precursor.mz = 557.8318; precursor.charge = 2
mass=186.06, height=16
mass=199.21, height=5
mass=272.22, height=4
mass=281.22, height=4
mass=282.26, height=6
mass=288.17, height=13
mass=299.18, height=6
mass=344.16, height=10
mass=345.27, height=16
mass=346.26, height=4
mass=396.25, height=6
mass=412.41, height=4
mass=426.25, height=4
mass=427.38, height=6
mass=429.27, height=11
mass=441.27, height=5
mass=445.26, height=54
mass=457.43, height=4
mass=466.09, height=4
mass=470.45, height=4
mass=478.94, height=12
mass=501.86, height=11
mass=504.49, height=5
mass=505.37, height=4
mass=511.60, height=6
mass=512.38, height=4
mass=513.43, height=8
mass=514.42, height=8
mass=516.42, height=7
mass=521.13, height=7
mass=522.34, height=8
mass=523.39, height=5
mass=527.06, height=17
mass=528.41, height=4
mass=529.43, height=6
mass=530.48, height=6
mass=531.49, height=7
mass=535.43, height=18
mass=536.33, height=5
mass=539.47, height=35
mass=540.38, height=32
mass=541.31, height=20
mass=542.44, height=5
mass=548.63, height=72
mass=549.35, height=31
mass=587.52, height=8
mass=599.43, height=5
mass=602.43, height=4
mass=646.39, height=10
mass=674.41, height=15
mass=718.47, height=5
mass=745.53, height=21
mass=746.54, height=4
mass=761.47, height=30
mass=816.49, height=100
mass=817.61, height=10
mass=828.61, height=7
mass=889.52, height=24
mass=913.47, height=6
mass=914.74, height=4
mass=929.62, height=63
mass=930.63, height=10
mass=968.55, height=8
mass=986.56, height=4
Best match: [Carbamidomethyl]-KLAASAGIGAAK
Confidence: leaning
Competing matches: K[Carbamidomethyl]LAASAGIGAAK [doubtful]
Too few site-determining ions to place the modification firmly.
Organism: Bacillus subtilis
Observed mass: 1113.649 Da
Peak identities, taking the likeliest candidate: 816.49 y10 | 548.63 prec-H2O^2 | 929.62 y11 | 745.53 y9 | 186.06 b1 | 674.41 y8 | 817.61 y10 isotope | 930.63 y11 isotope | 968.55 b11 | 587.52 y7 | 516.42 y6 | 282.26 b2-NH3 | 299.18 b2 | 599.43 b6 | 281.22 b2-H2O | 272.22 y3-NH3 | 528.41 b5 | 746.54 y9 isotope

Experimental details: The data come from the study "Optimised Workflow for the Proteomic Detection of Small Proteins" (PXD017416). Organism(s): Bacillus subtilis subsp. subtilis str. 168. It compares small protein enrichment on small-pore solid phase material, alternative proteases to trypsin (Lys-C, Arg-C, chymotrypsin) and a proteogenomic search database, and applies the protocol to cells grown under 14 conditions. Peptides were generated by digestion with trypsin. The fragments were produced by CID. MS2 resolution: low (0.5 m/z tolerance).